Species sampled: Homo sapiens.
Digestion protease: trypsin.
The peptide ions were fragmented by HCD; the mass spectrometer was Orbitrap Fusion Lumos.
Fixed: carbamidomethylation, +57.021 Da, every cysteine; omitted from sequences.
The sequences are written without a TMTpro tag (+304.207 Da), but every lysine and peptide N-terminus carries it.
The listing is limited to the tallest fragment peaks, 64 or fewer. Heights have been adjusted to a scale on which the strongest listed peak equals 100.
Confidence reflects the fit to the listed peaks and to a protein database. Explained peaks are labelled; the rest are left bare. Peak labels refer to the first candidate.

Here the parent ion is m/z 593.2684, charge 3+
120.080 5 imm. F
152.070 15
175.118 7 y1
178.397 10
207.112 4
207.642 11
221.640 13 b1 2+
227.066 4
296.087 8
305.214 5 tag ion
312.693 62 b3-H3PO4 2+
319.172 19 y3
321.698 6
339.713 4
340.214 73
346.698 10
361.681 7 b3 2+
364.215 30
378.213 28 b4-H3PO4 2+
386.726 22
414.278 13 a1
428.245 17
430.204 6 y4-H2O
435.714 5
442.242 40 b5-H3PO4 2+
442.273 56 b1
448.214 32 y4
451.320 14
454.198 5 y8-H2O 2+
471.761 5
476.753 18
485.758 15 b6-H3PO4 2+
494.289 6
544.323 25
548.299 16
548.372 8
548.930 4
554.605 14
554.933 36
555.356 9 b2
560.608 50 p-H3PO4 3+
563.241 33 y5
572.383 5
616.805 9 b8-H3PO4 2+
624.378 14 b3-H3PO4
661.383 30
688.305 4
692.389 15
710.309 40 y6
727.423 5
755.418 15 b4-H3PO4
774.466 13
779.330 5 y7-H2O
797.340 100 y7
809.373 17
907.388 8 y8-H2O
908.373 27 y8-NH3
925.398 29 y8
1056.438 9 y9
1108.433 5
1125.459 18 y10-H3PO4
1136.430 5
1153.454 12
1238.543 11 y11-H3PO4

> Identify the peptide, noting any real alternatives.
HLS[+79.9663]MQSFDESGR
Match confidence: confident, 99%